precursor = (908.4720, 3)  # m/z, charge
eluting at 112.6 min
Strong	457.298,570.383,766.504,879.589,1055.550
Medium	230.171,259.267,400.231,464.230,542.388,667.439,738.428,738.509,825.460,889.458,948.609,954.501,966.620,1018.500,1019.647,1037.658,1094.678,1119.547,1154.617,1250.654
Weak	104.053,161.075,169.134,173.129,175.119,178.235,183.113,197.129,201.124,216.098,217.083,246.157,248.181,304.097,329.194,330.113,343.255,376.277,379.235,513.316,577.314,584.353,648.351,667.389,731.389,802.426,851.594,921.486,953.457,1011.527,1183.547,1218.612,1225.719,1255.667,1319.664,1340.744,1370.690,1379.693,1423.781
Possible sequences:
  [TMT6plex]-LNIPVISAGMDTVTESAM[Oxidation]AIAM[Oxidation]AR, probability 0.99
PTMs: a TMT 6/10/11-plex tag on the N-terminus, oxidation on M18 and oxidation on M22
Chemical formula: C112[13C]4H200N29[15N]O38S3
From protein: Inosine-5'-monophosphate dehydrogenase (guaB, P21879)
Protein positions: 42-65
Organism: Bacillus subtilis
Peak identities:
175.119 → y1 +R
246.157 → y2 +A
464.230 → y4 +AM[Oxidation]
577.314 → y5 +I
648.351 → y6 +A
953.457 → y9 +SAM[Oxidation]
1183.547 → y11 +TE
343.255 → b1 +[TMT6plex]-L
457.298 → b2 +N
570.383 → b3 +I
667.439 → b4 +P
766.504 → b5 +V
879.589 → b6 +I
966.620 → b7 +S
1037.658 → b8 +A
1094.678 → b9 +G
1225.719 → b10 +M
1340.744 → b11 +D
329.194 → y3-CH4SO
400.231 → y4-CH4SO
513.316 → y5-CH4SO
584.353 → y6-CH4SO
731.389 → y7-CH4SO
802.426 → y8-CH4SO
889.458 → y9-CH4SO
1018.500 → y10-CH4SO
1119.547 → y11-CH4SO
1218.612 → y12-CH4SO
1319.664 → y13-CH4SO
948.609 → b7-H2O
1019.647 → b8-H2O
1423.781 → b12-H2O
542.388 → a3
738.509 → a5
851.594 → a6
169.134 → int. PV-CO
173.129 → int. IS-CO
183.113 → int. IS-H2O
197.129 → int. PV
201.124 → int. IS
216.098 → int. SAG
217.083 → int. DT
304.097 → int. GMD
104.053 → immonium M
230.171 → intact tag

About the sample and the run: Derived from Bacillus subtilis PY79. Experimental condition: strain: PY79; material: mature spores; extract: high pH reversed-phase peptide fraction; fraction: 6. The sample was digested using trypsin. The instrument used was Orbitrap Fusion.